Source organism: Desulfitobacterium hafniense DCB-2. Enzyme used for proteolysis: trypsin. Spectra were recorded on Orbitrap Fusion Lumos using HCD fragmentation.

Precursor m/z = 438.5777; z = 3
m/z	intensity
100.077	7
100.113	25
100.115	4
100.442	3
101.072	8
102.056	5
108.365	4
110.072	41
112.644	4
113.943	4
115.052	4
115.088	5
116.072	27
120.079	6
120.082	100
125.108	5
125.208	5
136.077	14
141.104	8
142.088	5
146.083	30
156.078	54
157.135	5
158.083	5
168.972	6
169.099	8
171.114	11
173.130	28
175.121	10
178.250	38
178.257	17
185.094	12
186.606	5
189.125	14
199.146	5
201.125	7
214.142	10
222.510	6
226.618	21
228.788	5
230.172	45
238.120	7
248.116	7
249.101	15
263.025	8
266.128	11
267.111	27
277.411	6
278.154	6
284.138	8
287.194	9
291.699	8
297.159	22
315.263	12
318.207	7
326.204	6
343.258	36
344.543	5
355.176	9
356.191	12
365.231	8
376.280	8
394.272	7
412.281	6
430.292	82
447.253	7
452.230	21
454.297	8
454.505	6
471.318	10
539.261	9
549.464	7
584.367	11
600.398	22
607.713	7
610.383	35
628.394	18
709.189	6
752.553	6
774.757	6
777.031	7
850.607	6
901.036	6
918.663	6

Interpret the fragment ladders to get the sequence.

Taking the precursor at m/z 438.5777 with its charge of 3+, we get a neutral mass of 1312.711 Da.

The y ions, taken from the C-terminus, build up from water plus a proton (19.018):
y1 156.078: +137.060 = H
y2 284.138: +128.060 = Q
y3 355.176: +71.038 = A
y4 452.230: +97.054 = P
y5 539.261: +87.031 = S
Step from the final y ion to the whole peptide (MH+): 774.46 = a gap, left open

Stepping through the b ions from the N-terminus, beginning from a proton (1.007):
b1 343.258: +342.251 = L/I with the terminal +229.16
b2 430.292: +87.034 = S
b4 628.394: +198.102 = possibly P + T (order not shown)

Across the two ladders, b 628.394 to the complement of y 539.261: 147.07 = F

Result: [TMT6plex]-LS{198.102}FSPAQH, incomplete where a mass is shown. L = Leu or Ile.

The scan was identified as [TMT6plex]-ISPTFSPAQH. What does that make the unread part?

Gap 198.102 -> PT (198.100)
Peptide mass: 1312.698 Da (calculated).

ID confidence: very strong, 99%
Marked peaks:
- y1, 156.078
- y2, 284.138
- y3, 355.176
- y4, 452.230
- y4^2+, 226.618
- y5, 539.261
- b1, 343.258
- b2, 430.292
- b4, 628.394
- y2-H2O, 266.128
- y2-NH3, 267.111
- b2-H2O, 412.281
- b4-H2O, 610.383
- a1, 315.263
- a4, 600.398
- internal PA-CO, 141.104
- internal PA, 169.099
- internal SP, 185.094
- internal PAQ, 297.159
- imm. Q, 101.072
- imm. H, 110.072
- imm. F, 120.082
- whole tag, 230.172